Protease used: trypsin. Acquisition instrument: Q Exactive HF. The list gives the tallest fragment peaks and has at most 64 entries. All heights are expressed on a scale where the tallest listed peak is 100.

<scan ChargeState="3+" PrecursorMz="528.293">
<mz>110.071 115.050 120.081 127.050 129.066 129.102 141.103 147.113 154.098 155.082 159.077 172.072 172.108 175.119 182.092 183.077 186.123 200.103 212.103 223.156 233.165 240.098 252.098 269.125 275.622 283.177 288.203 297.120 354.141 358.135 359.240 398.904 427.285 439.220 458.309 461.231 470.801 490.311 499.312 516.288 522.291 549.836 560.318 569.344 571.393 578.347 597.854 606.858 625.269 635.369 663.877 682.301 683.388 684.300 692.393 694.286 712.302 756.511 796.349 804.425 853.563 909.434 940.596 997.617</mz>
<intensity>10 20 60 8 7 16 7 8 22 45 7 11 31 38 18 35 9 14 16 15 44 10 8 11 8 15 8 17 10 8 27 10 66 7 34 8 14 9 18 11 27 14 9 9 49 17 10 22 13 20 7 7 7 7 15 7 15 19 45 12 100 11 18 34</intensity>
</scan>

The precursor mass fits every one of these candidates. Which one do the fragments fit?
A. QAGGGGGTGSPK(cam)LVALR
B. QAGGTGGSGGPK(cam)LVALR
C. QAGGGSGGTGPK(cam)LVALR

Chosen: A (QAGGGGGTGSPK(cam)LVALR).

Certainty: 0.90
Fragment annotation: 175.119 [y1] | 288.203 [y2] | 359.240 [y3] | 458.309 [y4] | 571.393 [y5] | 756.511 [y6] | 853.563 [y7] | 427.285 [y7^2] | 940.596 [y8] | 470.801 [y8^2] | 997.617 [y9] | 499.312 [y9^2] | 549.836 [y10^2] | 578.347 [y11^2] | 606.858 [y12^2] | 635.369 [y13^2] | 663.877 [y14^2] | 692.393 [y15^2] | 200.103 [b2] | 490.311 [y9-18^2] | 569.344 [y11-18^2] | 597.854 [y12-18^2] | 683.388 [y15-18^2] | 182.092 [b2-18] | 183.077 [b2-17] | 240.098 [b3-17] | 297.120 [b4-17] | 354.141 [b5-17] | 625.269 [b9-18] | 712.302 [b10-18] | 172.108 [a2] | 522.291 [parent-18^3] | 115.050 [int. GG] | 129.066 [int. AG] | 159.077 [int. GT] | 172.072 [int. GGG] | 283.177 [int. PK(cam)]